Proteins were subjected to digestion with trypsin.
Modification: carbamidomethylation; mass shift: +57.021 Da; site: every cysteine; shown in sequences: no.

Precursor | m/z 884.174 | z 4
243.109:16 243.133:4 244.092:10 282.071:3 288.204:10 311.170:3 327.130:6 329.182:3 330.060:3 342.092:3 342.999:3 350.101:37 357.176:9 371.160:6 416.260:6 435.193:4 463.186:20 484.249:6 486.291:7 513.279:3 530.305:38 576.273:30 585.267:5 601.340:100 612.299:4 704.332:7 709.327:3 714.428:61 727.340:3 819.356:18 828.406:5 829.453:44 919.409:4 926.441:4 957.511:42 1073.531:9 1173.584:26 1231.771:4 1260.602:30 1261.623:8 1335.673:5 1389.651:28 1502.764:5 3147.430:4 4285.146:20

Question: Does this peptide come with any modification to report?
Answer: Yes: oxidation on M1.

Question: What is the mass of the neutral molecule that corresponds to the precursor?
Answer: It is 3532.667 Da, since (m/z − 1.00728) × 4 gives that value.

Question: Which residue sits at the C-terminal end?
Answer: Arginine (R)

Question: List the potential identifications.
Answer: M(+15.99)SDLLQDVNQQLDQTANTLESTDQDIANQIR (0.99)

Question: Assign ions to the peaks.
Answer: 288.204: y2+, 416.260: y3+, 530.305: y4+, 601.340: y5+, 714.428: y6+, 829.453: y7+, 957.511: y8+, 1173.584: y10+, 1260.602: y11+, 1389.651: y12+, 1502.764: y13+, 350.101: b3+, 463.186: b4+, 576.273: b5+, 704.332: b6+, 819.356: b7+, 513.279: y4-NH3+, 435.193: a4+, 243.109: int(NQ), 243.133: int(LE), 244.092: int(QD), 311.170: int(NTL-H2O), 329.182: int(NTL), 357.176: int(LQD), 484.249: int(NQQL)